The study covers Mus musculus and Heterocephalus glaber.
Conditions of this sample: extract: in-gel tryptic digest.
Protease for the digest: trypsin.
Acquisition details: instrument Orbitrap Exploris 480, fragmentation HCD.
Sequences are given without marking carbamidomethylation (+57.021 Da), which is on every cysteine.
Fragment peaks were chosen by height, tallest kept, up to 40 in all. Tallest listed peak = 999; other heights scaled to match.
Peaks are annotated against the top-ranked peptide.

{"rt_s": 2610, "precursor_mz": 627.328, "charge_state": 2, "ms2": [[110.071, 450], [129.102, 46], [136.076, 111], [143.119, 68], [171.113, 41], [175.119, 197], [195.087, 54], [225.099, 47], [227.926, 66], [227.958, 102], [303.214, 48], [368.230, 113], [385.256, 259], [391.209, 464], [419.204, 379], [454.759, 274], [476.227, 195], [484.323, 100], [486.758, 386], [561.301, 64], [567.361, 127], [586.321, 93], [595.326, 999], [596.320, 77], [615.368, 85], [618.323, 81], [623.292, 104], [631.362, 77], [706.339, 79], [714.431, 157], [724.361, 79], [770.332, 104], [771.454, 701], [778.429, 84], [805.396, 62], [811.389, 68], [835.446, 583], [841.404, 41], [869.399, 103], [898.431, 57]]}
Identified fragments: 175.119 [y1 +R] | 385.256 [y3 +PI] | 484.323 [y4 +V] | 631.362 [y5 +M[Oxidation]] | 778.429 [y6 +F] | 835.446 [y7 +G] | 486.758 [y8 2+ +H] | 419.204 [b4] | 476.227 [b5 +G] | 623.292 [b6 +F] | 770.332 [b7 +M[Oxidation]] | 869.399 [b8 +V] | 368.230 [y3-NH3] | 567.361 [y5-CH4SO] | 714.431 [y6-CH4SO] | 771.454 [y7-CH4SO] | 454.759 [y8-CH4SO 2+] | 805.396 [b8-CH4SO] | 391.209 [a4] | 841.404 [a8] | 595.326 [precursor-CH4SO 2+] | 618.323 [precursor-H2O 2+] | 143.119 [int. GI-CO] | 171.113 [int. GI] | 195.087 [int. HG] | 110.071 [imm(H)]
Sequence: [Gln->pyro-Glu]-QGIHGFM[Oxidation]VPIR, probability 0.99
Formula: C57H88N16O14S
Matched intensity: 86%
Residues whose order the peaks leave open: Q1-I3, P9-I10